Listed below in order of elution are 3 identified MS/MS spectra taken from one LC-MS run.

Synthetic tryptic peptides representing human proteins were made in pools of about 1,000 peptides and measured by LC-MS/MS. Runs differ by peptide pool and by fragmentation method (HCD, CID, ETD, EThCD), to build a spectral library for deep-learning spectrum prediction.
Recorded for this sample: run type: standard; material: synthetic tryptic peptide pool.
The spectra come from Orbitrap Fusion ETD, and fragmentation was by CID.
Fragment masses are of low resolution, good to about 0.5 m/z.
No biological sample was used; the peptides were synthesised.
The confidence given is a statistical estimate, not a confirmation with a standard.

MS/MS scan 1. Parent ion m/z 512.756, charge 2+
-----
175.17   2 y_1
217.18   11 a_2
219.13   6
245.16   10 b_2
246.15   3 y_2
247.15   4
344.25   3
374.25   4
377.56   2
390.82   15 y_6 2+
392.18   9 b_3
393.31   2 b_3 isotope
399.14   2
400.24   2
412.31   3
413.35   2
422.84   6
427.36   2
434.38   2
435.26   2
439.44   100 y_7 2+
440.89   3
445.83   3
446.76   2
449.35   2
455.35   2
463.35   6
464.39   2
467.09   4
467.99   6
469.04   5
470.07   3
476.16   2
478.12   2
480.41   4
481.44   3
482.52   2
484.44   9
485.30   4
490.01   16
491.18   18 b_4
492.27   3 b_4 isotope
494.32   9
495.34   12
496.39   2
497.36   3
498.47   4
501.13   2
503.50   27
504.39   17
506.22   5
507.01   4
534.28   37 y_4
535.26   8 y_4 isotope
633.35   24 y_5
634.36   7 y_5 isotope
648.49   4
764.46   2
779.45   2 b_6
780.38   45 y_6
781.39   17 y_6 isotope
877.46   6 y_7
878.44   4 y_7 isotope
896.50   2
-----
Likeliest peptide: FPFVC[+57.0215]QAR (99%)

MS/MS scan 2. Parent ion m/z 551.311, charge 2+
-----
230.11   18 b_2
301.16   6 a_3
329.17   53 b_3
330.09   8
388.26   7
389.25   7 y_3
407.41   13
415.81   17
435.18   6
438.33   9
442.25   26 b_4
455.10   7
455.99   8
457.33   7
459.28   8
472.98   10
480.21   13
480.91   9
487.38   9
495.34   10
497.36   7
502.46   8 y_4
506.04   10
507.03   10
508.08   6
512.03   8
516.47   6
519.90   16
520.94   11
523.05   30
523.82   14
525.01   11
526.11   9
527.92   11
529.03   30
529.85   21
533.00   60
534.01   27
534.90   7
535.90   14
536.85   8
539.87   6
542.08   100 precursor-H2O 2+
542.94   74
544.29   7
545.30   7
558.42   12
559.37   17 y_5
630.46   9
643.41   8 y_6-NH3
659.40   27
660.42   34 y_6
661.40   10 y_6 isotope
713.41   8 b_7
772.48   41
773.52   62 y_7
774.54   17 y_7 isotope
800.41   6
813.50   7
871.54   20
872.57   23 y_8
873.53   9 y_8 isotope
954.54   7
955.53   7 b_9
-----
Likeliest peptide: NDVLTGLQ[+0.9840]LK (95%)

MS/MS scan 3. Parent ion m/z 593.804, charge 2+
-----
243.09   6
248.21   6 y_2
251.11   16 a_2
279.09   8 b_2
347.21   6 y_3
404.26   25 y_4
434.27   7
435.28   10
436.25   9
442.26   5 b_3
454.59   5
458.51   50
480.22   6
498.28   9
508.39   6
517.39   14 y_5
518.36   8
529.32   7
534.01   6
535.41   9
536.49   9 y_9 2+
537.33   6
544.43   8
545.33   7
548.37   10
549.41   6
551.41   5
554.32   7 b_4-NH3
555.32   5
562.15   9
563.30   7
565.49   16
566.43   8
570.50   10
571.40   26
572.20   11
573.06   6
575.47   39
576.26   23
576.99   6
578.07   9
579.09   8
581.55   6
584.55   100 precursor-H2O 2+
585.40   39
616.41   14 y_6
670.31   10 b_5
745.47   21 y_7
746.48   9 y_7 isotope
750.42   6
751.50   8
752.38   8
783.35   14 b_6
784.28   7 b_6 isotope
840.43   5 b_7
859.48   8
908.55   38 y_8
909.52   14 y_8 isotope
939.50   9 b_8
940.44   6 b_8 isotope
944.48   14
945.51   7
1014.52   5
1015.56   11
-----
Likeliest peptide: N[+0.9840]YYEVLGVTK (98%)